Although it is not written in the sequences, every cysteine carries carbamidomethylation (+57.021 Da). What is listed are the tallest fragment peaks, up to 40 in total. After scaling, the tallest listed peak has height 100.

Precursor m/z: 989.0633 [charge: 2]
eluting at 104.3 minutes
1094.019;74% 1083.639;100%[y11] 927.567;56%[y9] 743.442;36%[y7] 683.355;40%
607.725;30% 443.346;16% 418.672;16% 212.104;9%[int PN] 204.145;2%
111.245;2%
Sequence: (pyro)-QIPNVPVYGVAIPTVTGLR (0.60)
Measured neutral mass: 1976.112 Da

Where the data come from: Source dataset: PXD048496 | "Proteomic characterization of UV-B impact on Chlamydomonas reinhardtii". The sample was obtained from Chlamydomonas reinhardtii. Sample details: material: cells, membrane-enriched pellet; treatment: UV-B; time: 16 h; medium: High Salt Medium. Digestion was done with trypsin. The data come from Q Exactive HF.